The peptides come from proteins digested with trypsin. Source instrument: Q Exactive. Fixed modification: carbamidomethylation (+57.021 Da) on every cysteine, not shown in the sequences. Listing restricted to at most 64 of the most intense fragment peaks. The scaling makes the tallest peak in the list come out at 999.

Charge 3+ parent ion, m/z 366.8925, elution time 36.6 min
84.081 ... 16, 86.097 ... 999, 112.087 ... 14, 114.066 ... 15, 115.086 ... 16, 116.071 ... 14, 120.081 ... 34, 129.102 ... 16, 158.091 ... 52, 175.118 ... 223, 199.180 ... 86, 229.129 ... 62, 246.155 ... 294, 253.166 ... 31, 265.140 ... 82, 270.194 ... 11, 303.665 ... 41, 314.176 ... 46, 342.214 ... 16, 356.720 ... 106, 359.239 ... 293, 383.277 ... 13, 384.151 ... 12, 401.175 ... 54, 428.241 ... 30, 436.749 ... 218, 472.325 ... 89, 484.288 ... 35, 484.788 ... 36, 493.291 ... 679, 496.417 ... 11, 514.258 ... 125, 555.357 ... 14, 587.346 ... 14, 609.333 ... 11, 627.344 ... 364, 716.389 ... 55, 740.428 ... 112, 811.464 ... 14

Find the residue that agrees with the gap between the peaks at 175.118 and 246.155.
Gap 71.037: alanine (A), residue mass 71.037.

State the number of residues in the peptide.
Its length is 9 residues.

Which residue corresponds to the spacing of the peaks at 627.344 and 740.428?
A gap of 113.084 fits leucine or isoleucine (L/I), residue mass 113.084.

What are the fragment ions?
86.097  Imm-L/I
112.087  Imm-R-17
158.091  y1-17
175.118  y1
199.180  a2
229.129  y2-17
246.155  y2
270.194  internal LR
314.176  b5^2+
342.214  y3-17
359.239  y3
383.277  b3
401.175  internal RED
428.241  y7-17^2+
436.749  y7^2+
472.325  y4
484.288  y8-18^2+
484.788  y8-18^2+ isotope
493.291  y8^2+
514.258  internal LRED
587.346  y5
609.333  b5-18
627.344  b5
716.389  y6
740.428  b6

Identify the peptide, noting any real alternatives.
ILREDLLAR
Reliability: high

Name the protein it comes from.
Oxalate Biosynthetic Component A N-terminal domain-containing protein (WI38_31245, A0A102LWW2, Burkholderia ubonensis), residues 499 to 507.